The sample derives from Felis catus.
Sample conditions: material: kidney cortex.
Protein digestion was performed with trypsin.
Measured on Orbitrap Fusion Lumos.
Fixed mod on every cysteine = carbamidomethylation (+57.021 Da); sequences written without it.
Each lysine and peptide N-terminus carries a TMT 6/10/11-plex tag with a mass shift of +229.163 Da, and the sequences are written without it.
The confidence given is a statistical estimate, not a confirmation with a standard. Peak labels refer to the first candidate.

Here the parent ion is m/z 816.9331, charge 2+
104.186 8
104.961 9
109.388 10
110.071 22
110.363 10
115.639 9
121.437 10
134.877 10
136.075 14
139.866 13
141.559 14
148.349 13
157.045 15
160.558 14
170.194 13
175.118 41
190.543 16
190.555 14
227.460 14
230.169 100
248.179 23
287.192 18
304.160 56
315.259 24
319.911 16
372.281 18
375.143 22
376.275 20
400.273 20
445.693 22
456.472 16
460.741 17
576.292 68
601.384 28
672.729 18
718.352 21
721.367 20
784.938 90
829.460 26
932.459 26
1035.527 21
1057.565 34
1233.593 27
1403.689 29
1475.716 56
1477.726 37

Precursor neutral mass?
1631.852 Da, from (m/z − 1.00728) × 2.

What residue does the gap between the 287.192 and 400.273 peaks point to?
Gap: 113.081 | Match: leucine or isoleucine (L/I) | Residue mass: 113.084

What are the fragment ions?
m/z 175.12: y(1) +R
m/z 576.29: y(5)
m/z 932.46: y(8) +QLD
m/z 1233.59: y(11) +TAE
m/z 287.19: b(1) +G
m/z 400.27: b(2) +I
m/z 829.46: b(6)
m/z 1057.57: b(8) +LD
m/z 375.14: y(3)-NH3
m/z 372.28: a(2)
m/z 230.17: cleaved tag

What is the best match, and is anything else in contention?
GITAEQLDALGCR (99%)

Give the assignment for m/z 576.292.
The ion observed at m/z 576.292 is y(5). It represents the last 5 residues (ALGCR), charge 1+.

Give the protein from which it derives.
Queuine tRNA-ribosyltransferase catalytic subunit 1 (QTRT1, A0ABI8ALF0), residues 56 to 68.